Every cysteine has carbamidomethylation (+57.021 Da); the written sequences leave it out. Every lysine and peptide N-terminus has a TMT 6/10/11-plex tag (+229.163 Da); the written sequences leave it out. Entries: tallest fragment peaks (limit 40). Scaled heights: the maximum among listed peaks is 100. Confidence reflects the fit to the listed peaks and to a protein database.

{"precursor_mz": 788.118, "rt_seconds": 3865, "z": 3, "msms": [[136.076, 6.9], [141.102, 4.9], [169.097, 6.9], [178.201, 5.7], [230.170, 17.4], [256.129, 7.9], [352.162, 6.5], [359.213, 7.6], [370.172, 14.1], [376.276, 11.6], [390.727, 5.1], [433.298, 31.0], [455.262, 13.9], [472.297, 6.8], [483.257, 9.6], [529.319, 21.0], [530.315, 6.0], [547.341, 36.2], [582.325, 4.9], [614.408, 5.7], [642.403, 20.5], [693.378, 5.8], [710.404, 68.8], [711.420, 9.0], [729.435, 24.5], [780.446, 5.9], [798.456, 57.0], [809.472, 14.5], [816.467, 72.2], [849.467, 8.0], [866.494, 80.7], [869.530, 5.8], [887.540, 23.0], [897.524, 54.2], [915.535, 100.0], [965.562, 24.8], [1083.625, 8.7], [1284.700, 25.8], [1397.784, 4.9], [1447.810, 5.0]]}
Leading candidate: ELGLSSVPASGGLVGVYNGK - high
Elemental formula: C100[13C]8H178N24[15N]2O32 | Calculated mass: 2361.3310 Da | Share of listed intensity explained: 94% | Taxon: Mus musculus
Interpreted peaks: 376.28 [y1], 433.30 [y2], 547.34 [y3], 710.40 [y4], 809.47 [y5], 866.49 [y6], 965.56 [y7], 1447.81 [y13], 359.21 [b1], 472.30 [b2], 529.32 [b3], 642.40 [b4], 729.44 [b5], 816.47 [b6], 915.54 [b7], 1083.63 [b9], 1284.70 [b12], 1397.78 [b13], 530.32 [y3-17], 693.38 [y4-17], 849.47 [y6-17], 711.42 [b5-18], 798.46 [b6-18], 897.52 [b7-18], 614.41 [a4], 887.54 [a7], 141.10 [int(PA-28)], 169.10 [int(PA)], 256.13 [int(PAS)], 370.17 [int(PASGG)], 483.26 [int(PASGGL)], 136.08 [immonium Y], 230.17 [intact tag]

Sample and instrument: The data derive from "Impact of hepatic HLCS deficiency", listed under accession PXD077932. Derived from Mus musculus. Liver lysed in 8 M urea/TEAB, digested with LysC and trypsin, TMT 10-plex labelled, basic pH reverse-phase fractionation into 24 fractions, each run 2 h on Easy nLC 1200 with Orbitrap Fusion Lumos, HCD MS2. The sample: run type: fraction series; material: liver; genotype: Hlcs floxed; time: 24 h fasted; tmt mix: eGFP-injected control and iCre-injected Hlcs liver knockout; fraction: 9. The peptides come from proteins digested with trypsin. Acquisition: HCD on Orbitrap Fusion Lumos.